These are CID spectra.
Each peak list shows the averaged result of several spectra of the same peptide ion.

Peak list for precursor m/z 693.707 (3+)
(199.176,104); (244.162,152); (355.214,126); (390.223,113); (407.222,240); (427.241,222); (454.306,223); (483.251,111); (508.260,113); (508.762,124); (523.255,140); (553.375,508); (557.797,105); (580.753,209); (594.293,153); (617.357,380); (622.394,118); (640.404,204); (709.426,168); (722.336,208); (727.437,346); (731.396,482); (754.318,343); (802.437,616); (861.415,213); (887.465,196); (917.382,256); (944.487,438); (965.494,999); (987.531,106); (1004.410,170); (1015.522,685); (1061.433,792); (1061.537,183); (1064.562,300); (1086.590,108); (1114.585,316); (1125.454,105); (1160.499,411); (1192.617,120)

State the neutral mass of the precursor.
(m/z − 1.00728) × 3 = 2078.099 Da.

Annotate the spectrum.
y(2) +PK at 244.162, y(3) +Y at 407.222, y(5) +PI at 617.357, y(6) +N at 731.396, y(7) +A at 802.437, y(8) +Y at 965.494, y(8)++ at 483.251, y(9) +V at 1064.562, y(11) +GA at 1192.617, b(4) at 454.306, b(5) +V at 553.375, b(6) +S at 640.404, b(7) +S at 727.437, b(8) +C[+57.0215] at 887.465, b(9) +G at 944.487, b(10) +A at 1015.522, b(10)++ at 508.260, b(11) +V at 1114.585, b(11)++ at 557.797, b(6)-H2O at 622.394, b(7)-H2O at 709.426, b(7)-H2O++ at 355.214, a(10) at 987.531, a(11) at 1086.590, b(10)++ isotope at 508.762

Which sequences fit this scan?
RVVVVSSC[+57.0215]GAVYANPIYPK
Estimated confidence: almost certain